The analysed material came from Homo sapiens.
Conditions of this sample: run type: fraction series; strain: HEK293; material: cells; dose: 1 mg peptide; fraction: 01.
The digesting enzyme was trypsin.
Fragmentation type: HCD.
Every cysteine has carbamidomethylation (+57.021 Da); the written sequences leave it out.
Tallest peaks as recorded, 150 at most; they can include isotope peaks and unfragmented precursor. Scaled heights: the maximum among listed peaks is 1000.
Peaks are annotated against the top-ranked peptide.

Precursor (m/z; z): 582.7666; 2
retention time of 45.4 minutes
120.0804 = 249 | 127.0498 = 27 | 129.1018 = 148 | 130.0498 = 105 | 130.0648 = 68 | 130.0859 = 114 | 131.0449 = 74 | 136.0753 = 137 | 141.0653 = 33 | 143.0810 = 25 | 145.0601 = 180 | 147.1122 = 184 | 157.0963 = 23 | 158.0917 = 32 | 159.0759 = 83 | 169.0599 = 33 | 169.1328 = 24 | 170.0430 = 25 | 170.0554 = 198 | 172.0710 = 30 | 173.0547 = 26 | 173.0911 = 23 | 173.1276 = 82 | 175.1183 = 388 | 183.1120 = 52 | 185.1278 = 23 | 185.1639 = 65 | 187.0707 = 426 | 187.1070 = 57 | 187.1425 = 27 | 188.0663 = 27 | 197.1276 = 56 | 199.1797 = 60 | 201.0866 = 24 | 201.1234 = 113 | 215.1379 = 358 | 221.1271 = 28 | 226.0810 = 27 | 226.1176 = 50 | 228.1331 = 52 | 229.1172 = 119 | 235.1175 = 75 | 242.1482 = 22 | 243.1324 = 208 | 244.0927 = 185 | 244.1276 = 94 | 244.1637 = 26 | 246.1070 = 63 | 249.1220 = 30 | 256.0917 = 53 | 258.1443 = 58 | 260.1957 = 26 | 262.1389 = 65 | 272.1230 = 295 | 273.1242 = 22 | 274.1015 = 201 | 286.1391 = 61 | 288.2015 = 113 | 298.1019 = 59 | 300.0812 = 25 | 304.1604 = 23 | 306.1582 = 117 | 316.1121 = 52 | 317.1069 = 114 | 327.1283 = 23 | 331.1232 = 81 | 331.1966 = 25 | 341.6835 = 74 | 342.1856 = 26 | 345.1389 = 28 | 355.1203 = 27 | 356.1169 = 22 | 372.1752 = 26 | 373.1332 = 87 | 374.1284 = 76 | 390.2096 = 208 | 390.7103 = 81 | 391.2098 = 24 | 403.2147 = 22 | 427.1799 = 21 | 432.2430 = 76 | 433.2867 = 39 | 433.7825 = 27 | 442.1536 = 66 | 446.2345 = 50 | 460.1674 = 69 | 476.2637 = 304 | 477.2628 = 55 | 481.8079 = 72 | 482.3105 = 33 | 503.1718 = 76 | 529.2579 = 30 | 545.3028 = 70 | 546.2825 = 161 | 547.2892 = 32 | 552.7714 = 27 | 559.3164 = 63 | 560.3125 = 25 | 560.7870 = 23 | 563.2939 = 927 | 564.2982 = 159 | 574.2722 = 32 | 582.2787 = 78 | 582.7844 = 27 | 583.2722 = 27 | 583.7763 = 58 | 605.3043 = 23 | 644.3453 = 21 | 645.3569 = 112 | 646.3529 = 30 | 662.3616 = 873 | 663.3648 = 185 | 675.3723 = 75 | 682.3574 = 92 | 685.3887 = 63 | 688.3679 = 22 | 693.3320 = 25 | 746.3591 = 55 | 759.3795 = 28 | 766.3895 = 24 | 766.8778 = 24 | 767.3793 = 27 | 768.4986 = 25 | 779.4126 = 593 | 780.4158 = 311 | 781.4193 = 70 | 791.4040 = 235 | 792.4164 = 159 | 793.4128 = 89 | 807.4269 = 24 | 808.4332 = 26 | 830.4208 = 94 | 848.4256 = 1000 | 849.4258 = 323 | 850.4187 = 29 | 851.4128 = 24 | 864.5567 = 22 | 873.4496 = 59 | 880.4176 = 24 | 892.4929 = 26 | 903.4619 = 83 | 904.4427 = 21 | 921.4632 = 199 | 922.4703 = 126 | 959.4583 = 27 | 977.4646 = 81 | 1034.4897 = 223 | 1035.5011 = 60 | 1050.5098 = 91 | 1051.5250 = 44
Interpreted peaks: 175.1183 y1 +R, 306.1582 y2 +M, 476.2637 y4 +GL, 563.2939 y5 +S, 662.3616 y6 +V, 791.4040 y7 +E, 848.4256 y8 +G, 977.4646 y9 +E, 1034.4897 y10 +G, 131.0449 b1 +[Carbamyl]-S, 188.0663 b2 +G, 317.1069 b3 +E, 374.1284 b4 +G, 503.1718 b5 +E, 158.0917 y1-NH3, 644.3453 y6-H2O, 830.4208 y8-H2O, 959.4583 y9-H2O, 170.0554 b2-H2O, 356.1169 b4-H2O, 226.0810 int GEG-H2O, 226.1176 int VSG-H2O, 244.0927 int GEG, 244.1276 int VSG, 258.1443 int SGL, 286.1391 int GEV, 298.1019 int EGE-H2O, 316.1121 int EGE, 373.1332 int GEGE, 477.2628 y4 isotope, 564.2982 y5 isotope, 663.3648 y6 isotope, 849.4258 y8 isotope, 1035.5011 y10 isotope
Top hit: [Carbamyl]-SGEGEVSGLMR, 0.99
Mods: carbamylation on the N-terminus | Calculated mass: 1163.5241 Da | Precursor error: -4.7 ppm | Matched intensity: 42% | Bond coverage: 9 of 10 | Taxon: Homo sapiens | Neutral mass: 1163.519 Da | Residues whose order the peaks leave open: G8-L9